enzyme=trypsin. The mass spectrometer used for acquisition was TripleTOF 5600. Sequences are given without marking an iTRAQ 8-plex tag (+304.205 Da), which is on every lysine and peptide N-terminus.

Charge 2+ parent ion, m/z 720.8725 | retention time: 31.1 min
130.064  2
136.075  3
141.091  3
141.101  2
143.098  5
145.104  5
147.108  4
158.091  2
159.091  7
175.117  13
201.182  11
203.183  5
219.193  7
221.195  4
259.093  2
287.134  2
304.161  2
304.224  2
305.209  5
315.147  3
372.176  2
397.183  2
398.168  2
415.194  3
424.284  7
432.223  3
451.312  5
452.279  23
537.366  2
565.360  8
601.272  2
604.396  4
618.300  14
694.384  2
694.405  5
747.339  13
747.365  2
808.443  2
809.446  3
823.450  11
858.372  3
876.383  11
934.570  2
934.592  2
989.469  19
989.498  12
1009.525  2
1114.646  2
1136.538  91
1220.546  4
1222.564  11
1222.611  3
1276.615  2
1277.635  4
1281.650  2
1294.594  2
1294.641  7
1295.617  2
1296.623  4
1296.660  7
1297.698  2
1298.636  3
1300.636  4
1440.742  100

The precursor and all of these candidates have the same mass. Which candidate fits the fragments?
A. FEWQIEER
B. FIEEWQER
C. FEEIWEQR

B.

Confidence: 99%
Marked peaks:
175.117 → y1
304.161 → y2
432.223 → y3
618.300 → y4
747.339 → y5
876.383 → y6
989.469 → y7
452.279 → b1
565.360 → b2
694.405 → b3
823.450 → b4
1009.525 → b5
158.091 → y1-NH3
287.134 → y2-NH3
415.194 → y3-NH3
601.272 → y4-NH3
858.372 → y6-H2O
424.284 → a1
537.366 → a2
1440.742 → parent
372.176 → internal IEE
159.091 → imm. W
305.209 → cleaved tag